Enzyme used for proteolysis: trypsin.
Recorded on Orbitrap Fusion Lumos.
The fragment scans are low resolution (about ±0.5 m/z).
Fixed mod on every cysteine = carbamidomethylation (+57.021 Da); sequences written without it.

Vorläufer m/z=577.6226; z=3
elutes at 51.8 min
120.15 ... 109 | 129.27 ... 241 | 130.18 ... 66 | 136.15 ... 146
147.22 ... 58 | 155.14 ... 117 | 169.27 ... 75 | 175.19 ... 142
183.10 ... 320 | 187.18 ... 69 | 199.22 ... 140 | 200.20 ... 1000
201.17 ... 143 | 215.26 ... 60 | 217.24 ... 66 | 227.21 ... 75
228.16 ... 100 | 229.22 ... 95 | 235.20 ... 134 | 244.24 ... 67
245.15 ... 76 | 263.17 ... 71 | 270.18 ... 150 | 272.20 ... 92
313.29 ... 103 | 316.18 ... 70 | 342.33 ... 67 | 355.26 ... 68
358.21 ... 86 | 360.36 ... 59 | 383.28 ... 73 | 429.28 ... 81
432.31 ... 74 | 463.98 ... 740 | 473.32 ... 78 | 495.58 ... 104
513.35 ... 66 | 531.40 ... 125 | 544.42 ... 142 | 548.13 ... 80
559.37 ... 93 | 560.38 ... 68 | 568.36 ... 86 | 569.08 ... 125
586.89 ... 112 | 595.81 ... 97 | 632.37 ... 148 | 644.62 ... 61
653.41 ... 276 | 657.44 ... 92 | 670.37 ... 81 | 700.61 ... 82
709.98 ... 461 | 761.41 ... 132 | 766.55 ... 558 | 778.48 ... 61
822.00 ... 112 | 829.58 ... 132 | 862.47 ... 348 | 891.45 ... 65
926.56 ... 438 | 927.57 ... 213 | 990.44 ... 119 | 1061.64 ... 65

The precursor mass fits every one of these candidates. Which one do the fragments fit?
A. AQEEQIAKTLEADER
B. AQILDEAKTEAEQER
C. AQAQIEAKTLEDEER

Answer: B, AQILDEAKTEAEQER. Number of matched b and y ions: 5 for A, 18 for B and 7 for C.

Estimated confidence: 99%
Fragment matches:
175.19 → y1
183.10 → b2-17
200.20 → b2
313.29 → b3
432.31 → y3
513.35 → a5
531.40 → y9^2
586.89 → y10-18^2
595.81 → y10^2
632.37 → y5
653.41 → y11^2 or b6-17
670.37 → b6
709.98 → y12^2
761.41 → y6
766.55 → y13^2
862.47 → y7
990.44 → y8
1061.64 → y9